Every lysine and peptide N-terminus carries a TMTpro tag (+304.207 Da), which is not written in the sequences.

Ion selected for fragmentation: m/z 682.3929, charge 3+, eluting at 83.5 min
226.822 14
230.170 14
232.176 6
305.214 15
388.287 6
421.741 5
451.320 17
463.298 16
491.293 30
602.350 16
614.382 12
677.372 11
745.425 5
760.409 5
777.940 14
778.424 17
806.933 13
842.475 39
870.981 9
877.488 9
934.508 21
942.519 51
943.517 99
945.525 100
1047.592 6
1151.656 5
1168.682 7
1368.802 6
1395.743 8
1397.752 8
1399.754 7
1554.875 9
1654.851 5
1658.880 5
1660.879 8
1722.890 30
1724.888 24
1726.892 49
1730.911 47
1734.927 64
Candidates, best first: {"WWTVGIRPMYK": 0.99}
Calculated mass: 2044.1578 Da
Mass error: -0.4 ppm
Cleavages seen: 10 of 10
Order taken from the database: none
Fragment assignments: 305.214 (cleaved tag) | 421.741 (y4 2+) | 451.320 (y1) | 463.298 (a1) | 491.293 (b1) | 602.350 (b7 2+) | 614.382 (y2) | 677.372 (b2) | 745.425 (y3) | 760.409 (b3-H2O) | 777.940 (y10 2+) | 778.424 (b3) | 842.475 (y4) | 877.488 (b4) | 934.508 (b5) | 1047.592 (b6) | 1151.656 (y7-NH3) | 1168.682 (y7) | 1368.802 (y9) | 1554.875 (y10)

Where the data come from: The enzyme used for digestion was trypsin. Data were collected on Orbitrap Fusion Lumos.